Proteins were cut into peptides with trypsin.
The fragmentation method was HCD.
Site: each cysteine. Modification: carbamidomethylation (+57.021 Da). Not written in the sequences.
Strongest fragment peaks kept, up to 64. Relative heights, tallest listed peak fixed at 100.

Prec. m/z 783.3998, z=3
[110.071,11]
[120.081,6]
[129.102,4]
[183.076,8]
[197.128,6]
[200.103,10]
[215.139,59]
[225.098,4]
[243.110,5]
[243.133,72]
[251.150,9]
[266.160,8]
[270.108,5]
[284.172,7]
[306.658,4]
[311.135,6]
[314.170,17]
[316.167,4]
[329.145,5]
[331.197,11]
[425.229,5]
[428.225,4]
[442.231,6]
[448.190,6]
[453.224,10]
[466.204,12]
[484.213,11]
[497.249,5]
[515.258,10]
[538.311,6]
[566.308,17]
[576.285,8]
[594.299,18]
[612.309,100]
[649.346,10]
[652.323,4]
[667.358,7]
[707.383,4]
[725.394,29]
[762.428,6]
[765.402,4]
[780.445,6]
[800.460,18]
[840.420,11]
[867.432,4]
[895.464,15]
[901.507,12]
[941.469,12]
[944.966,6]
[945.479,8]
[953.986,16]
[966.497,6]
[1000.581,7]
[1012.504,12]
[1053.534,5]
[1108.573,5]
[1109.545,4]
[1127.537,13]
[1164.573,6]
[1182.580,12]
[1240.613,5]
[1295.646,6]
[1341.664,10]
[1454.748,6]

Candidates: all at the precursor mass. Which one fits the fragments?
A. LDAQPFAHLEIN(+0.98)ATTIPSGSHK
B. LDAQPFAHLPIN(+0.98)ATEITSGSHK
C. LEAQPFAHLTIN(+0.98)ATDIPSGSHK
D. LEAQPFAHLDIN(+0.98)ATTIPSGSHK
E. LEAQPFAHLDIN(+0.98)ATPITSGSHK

Candidate C. b and y ions that find a matching peak: 6 for A, 3 for B, 19 for C, 13 for D and 10 for E.

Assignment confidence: almost certain, 99%
Ion assignments:
284.172,y2 +HK
428.225,y4 +GS
515.258,y5 +S
612.309,y6 +P
306.658,y6++
725.394,y7 +I
840.420,y8 +D
941.469,y9 +T
1012.504,y10 +A
1127.537,y11 +N(+0.98)
1240.613,y12 +I
1341.664,y13 +T
1454.748,y14 +L
953.986,y18++
1053.534,y20++ +AQ
243.133,b2 +LE
314.170,b3 +A
442.231,b4 +Q
1108.573,b10
129.102,y1-H2O
266.160,y2-H2O
497.249,y5-H2O
594.299,y6-H2O
707.383,y7-H2O
945.479,y18-NH3++
1109.545,y21-NH3++
215.139,a2
200.103,int. AQ
225.098,int. SH
251.150,int. HL
311.135,int. EAQ-H2O
316.167,int. PFA
329.145,int. EAQ
453.224,int. PFAH
466.204,int. PSGSH
566.308,int. PFAHL
667.358,int. PFAHLT
110.071,imm(H)
120.081,imm(F)